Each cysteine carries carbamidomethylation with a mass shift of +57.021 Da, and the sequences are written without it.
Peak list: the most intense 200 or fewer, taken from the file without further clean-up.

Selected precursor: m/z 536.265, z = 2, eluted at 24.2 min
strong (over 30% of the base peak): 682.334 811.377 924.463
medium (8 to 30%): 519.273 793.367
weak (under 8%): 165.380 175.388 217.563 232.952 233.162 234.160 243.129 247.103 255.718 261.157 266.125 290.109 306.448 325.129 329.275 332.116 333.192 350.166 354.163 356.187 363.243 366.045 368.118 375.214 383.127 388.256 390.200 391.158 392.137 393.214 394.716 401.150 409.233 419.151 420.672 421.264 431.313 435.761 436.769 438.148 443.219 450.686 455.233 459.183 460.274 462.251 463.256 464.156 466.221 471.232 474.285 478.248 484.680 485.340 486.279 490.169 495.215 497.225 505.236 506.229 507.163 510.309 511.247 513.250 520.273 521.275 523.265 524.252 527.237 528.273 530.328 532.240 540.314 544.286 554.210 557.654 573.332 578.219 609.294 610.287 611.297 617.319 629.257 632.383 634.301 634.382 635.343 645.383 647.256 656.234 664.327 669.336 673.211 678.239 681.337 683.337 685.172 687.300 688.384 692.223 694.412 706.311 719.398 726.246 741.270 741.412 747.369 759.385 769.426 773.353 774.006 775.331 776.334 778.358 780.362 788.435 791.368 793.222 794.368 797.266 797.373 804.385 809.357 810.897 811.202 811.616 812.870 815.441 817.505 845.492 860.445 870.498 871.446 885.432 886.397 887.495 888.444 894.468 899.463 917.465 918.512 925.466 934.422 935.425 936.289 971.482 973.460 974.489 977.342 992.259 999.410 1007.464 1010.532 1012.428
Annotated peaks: 462.25 -> y4, 519.27 -> y5, 682.33 -> y6, 811.38 -> y7, 924.46 -> y8, 261.16 -> b2, 390.20 -> b3, 610.29 -> b5, 664.33 -> y6-18, 793.37 -> y7-18, 233.16 -> a2, 520.27 -> y5 iso1, 683.34 -> y6 iso1, 794.37 -> y7-18 iso1, 925.47 -> y8 iso1
Suggested sequence: FLEYGSIDK, probability 0.99
Modifications: none
Chemical formula: C50H74N10O16
Calculated monoisotopic mass: 1070.5284 Da
Explained intensity: 58%
Backbone bonds with an ion: 5 of 8
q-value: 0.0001
Taxon: Periconia digitata
Neutral mass: 1070.515 Da
Residues the ladder does not order: S6-K9

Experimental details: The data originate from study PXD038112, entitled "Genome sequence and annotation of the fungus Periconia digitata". The sample material stems from Periconia digitata. Conditions of this sample: strain: Y3 (CNCM I-4278); material: mycelium. enzyme=trypsin. The measurements were made on timsTOF Pro.